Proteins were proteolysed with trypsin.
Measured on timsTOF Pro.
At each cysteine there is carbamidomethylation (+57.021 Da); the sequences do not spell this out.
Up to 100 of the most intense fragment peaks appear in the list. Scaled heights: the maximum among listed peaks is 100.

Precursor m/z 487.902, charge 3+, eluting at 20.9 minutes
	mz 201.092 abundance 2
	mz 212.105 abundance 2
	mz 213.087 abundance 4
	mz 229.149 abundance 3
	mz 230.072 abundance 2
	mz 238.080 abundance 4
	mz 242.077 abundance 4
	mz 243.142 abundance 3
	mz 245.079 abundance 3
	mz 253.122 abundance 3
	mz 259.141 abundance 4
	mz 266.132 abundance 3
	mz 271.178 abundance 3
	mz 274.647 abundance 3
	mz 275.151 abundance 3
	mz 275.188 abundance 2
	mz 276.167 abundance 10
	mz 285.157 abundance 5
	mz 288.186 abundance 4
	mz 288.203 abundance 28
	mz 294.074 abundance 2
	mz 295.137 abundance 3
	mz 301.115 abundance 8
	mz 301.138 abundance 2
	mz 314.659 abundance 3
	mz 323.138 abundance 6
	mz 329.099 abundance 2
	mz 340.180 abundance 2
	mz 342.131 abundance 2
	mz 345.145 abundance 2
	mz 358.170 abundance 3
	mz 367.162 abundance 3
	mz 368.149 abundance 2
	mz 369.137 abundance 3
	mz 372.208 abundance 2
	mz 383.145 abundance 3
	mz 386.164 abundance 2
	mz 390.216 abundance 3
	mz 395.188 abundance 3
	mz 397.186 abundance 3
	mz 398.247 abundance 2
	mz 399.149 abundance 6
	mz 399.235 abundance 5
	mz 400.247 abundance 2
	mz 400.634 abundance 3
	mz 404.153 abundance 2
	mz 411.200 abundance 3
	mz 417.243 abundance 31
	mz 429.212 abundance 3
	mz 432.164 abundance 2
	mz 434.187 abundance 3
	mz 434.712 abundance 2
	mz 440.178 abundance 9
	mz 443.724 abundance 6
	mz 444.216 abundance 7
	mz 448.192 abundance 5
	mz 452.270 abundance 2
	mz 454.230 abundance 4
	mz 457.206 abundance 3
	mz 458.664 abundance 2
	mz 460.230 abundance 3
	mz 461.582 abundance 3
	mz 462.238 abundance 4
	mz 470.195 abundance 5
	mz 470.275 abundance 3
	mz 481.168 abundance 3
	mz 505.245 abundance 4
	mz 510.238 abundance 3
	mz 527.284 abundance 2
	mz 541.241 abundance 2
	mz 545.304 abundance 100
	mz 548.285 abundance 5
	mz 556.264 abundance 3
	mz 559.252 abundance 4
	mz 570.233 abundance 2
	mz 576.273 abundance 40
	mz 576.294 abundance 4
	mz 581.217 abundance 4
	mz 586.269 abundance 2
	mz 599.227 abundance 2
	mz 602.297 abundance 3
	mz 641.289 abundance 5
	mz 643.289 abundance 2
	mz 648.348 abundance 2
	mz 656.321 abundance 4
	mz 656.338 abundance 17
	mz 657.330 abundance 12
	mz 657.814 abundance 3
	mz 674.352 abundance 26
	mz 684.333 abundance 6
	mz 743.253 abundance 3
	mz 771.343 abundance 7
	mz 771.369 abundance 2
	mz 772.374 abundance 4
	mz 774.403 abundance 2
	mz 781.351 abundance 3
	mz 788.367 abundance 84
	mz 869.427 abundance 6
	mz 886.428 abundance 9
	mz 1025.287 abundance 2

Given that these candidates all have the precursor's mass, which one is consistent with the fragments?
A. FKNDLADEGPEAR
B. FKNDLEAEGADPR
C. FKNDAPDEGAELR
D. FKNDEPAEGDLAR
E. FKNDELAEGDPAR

C

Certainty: 99%
Identified fragments:
- 213.087: internal-PD
- 245.079: internal-DE
- 253.122: b4^2+
- 259.141: b2-NH3
- 271.178: y2-NH3
- 276.167: b2
- 288.203: y2
- 301.115: internal-NDA
- 342.131: internal-PDE
- 358.170: y10^3+
- 372.208: b3-H2O
- 386.164: b7-NH3^2+
- 390.216: b3
- 395.188: y7^2+
- 399.149: internal-DAPD
- 399.235: y3-H2O
- 417.243: y3
- 434.712: y8-H2O^2+
- 443.724: y8^2+
- 470.275: y4-H2O
- 505.245: b4
- 527.284: y5-H2O
- 545.304: y5
- 548.285: a5
- 559.252: b5-NH3
- 576.273: b5
- 599.227: internal-PDEGAE
- 656.338: y6-H2O
- 657.330: y6-NH3
- 657.814: y12^2+
- 674.352: y6
- 771.343: b7-NH3
- 771.369: y7-H2O
- 788.367: b7
- 886.428: y8